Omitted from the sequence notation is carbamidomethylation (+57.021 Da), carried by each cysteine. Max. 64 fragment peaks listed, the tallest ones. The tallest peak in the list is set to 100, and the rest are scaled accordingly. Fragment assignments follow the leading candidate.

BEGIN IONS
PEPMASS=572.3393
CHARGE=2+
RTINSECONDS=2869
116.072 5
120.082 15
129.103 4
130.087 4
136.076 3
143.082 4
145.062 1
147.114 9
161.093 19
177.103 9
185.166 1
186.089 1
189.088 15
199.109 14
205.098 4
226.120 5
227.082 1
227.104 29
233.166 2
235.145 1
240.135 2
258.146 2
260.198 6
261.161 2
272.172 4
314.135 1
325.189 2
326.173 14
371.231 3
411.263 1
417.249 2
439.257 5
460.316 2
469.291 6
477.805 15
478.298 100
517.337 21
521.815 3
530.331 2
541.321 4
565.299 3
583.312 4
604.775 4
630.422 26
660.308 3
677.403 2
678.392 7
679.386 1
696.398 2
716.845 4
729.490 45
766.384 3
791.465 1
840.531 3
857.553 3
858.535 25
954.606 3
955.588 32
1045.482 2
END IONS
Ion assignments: {"y1-H2O": 129.103, "y1-NH3": 130.087, "GS internal": 145.062, "y1": 147.114, "a2": 161.093, "b2": 189.088, "PQ[+0.9840]-CO internal": 199.109, "PQ[+0.9840] internal": 227.104, "a3": 258.146, "y2": 260.198, "SPQ[+0.9840] internal": 314.135, "PQ[+0.9840]V internal": 326.173, "LGSI internal": 371.231, "PQ[+0.9840]VL internal": 439.257, "y4": 460.316, "y9-H2O++": 469.291, "y9++": 478.298, "y5": 517.337, "y10++": 521.815, "PQ[+0.9840]VLGS internal": 583.312, "y6": 630.422, "y7": 729.490, "y8-H2O": 840.531, "y8": 858.535, "y9": 955.588}
Best hit: TSPQ[+0.9840]VLGSILK
Est. probability: 99%
Modifications: deamidation on Q4
Theoretical neutral mass: 1142.6547 Da
Mass error: +8.2 ppm
Matched intensity: 76%
Stretches of unproven order: S8-I9

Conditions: Species of origin: Homo sapiens. Proteolysis was carried out with trypsin. Fragmentation method: HCD.